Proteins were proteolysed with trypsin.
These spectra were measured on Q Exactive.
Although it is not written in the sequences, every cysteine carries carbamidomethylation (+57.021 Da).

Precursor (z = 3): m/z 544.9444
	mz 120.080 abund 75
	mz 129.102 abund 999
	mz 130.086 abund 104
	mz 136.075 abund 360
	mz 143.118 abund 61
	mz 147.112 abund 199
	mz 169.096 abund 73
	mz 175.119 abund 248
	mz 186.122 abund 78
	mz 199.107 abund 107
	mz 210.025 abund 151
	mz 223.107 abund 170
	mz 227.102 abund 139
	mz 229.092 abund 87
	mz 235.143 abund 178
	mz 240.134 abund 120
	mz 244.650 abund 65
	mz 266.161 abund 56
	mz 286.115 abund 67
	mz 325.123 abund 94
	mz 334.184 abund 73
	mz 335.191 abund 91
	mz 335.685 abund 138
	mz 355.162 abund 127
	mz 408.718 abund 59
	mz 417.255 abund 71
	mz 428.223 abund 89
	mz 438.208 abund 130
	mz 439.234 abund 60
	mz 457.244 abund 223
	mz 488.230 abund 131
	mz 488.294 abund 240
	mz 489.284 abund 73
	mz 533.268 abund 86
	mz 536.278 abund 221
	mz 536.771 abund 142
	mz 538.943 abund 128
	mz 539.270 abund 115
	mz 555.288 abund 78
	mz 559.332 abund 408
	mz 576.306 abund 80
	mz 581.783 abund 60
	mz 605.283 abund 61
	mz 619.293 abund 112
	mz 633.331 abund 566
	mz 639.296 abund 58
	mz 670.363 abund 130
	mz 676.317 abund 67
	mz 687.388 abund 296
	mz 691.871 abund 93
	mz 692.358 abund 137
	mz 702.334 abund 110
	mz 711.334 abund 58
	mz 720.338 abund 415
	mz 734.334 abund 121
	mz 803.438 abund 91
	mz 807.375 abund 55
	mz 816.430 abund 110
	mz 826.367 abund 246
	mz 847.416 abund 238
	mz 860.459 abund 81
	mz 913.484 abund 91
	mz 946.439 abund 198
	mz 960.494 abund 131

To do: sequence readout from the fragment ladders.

From precursor m/z 544.9444 and charge 3+, the neutral mass comes to 1631.811 Da.

y ladder, read from the C-terminal end, beginning with water plus a proton (19.018):
y1 175.119: +156.101 = R
y3 417.255: +242.136 = possibly E + L/I, or K + N
y4 488.294: +71.039 = A
y5 559.332: +71.038 = A
y6 687.388: +128.056 = Q
y7 816.430: +129.042 = E
y8 913.484: +97.054 = P
The whole peptide (MH+) lies 719.33 above the last y ion, matching a gap, left open

b ladder, read from the N-terminal end, beginning with a proton (1.007):
b2 229.092: +228.085 = possibly M + P, or N + N
b 619.293: +390.201 = a gap, left open
b 720.338: +101.045 = T
b 946.439: +226.101 = possibly E + P

Sequence with mass gaps: {228.085}{390.201}TPEQAA{242.136}R.

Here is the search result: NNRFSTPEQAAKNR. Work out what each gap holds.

The gap of 228.085 is NN, calculated 228.086.
The gap of 390.201 is RFS, calculated 390.202.
The gap of 242.136 is KN, calculated 242.138.
Its calculated mass is 1631.813 Da, and the precursor gives 1631.811.

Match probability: 0.99
Fragment assignments:
- 720.338: b6
- 559.332: y5
- 687.388: y6
- 175.119: y1
- 488.294: y4
- 457.244: y8++
- 946.439: b8
- 335.685: y6-NH3++
- 670.363: y6-NH3
- 538.943: precursor-H2O+++
- 355.162: int(PEQ)
- 539.270: precursor-NH3+++
- 619.293: b5
- 702.334: b6-H2O
- 816.430: y7
- 913.484: y8
- 229.092: b2
- 120.080: Imm-F
- 417.255: y3
- 244.650: y4++
- 408.718: y7++